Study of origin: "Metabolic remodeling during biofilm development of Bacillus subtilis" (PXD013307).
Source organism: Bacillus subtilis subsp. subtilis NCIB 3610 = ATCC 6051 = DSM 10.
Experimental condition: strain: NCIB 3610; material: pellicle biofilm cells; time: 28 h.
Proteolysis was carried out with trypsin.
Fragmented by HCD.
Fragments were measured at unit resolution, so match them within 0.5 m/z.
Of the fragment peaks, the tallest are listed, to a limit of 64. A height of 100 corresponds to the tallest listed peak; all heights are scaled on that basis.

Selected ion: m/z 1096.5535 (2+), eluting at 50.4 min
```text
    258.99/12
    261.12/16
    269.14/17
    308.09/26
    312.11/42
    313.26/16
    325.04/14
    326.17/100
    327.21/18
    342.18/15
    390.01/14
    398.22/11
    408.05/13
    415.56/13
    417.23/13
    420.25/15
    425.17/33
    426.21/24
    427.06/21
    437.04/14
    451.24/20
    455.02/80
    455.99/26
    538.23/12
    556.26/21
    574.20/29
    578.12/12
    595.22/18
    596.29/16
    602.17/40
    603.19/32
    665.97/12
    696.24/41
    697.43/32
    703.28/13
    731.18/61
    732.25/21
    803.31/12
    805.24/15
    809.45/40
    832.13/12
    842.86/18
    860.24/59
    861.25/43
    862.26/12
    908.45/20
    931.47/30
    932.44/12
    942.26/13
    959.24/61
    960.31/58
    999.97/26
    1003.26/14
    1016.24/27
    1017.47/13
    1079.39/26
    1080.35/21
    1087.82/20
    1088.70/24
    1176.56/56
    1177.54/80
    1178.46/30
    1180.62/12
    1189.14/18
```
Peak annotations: 308.09 [b3-H2O], 312.11 [y2], 326.17 [b3], 425.17 [y3], 437.04 [b4-H2O], 455.02 [b4], 455.99 [b4 isotope], 538.23 [y4], 574.20 [a5], 595.22 [y5], 602.17 [b5], 696.24 [y6], 703.28 [a6], 731.18 [b6], 732.25 [b6 isotope], 809.45 [y7], 860.24 [b7], 908.45 [y8], 959.24 [b8], 1016.24 [b9], 1176.56 [y11]
Possible identities:
1. GHMEFEEVGPGNVLTGLIHR, almost certain, 99%
Molecular formula: C96H150N28O29S | Theoretical neutral mass: 2191.0844 Da | From protein: Polyketide biosynthesis malonyl CoA-acyl carrier protein transacylase PksC (pksC, O34825) | Position in protein: 259-278 | Organism: Bacillus subtilis | Measured neutral mass: 2191.092 Da | Stretches of unproven order: G1-M3, P10-N12, H19-R20